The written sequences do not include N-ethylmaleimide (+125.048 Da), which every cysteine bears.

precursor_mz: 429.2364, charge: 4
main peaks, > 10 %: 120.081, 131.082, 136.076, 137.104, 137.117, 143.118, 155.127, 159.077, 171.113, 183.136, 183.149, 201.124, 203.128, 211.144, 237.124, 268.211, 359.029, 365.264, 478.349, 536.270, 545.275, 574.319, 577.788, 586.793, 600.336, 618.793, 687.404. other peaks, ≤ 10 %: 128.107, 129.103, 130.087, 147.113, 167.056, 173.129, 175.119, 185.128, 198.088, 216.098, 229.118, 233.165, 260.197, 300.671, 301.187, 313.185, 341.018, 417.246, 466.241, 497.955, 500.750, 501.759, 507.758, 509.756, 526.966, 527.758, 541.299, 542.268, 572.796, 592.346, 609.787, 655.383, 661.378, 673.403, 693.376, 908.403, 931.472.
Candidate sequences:
1. ASGLDK(+8.01)HGLDSM(+15.99)LPIK(+8.01) (0.99)
Modified residues: a heavy SILAC label on K6, oxidation on M12 and a heavy SILAC label on K16
Matched intensity: 38%
Bonds covered: 9 of 15
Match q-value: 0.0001
Protein match: Dipeptidase B, isoform A (Dip-B, Q9VFQ9)
Location: 461-476
Residues whose order the peaks leave open: A1-S2, D5-D10
Annotation:
a2	131.08
y1-H2O	137.12
y1	155.13
b2	159.08
y3++	183.14
b3-H2O	198.09
b3	216.10
y2	268.21
y3	365.26
y4	478.35
b10++	501.76
b11-H2O++	536.27
b11++	545.28
b12-H2O++	609.79
b12++	618.79
y12-CH4SO++	661.38
y12++	693.38

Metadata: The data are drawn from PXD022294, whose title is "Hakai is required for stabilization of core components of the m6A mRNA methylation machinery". Sample organism: Drosophila melanogaster. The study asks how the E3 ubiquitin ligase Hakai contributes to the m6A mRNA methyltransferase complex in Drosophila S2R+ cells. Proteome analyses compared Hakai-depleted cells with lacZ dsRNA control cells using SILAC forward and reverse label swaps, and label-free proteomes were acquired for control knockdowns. Conditions of this sample: strain: S2R+; material: cells; silac mix: Hakai knockdown (heavy) vs lacZ control knockdown (light), forward. Protease used: trypsin. Mass spectrometer: Q Exactive Plus. Fragmentation method: HCD.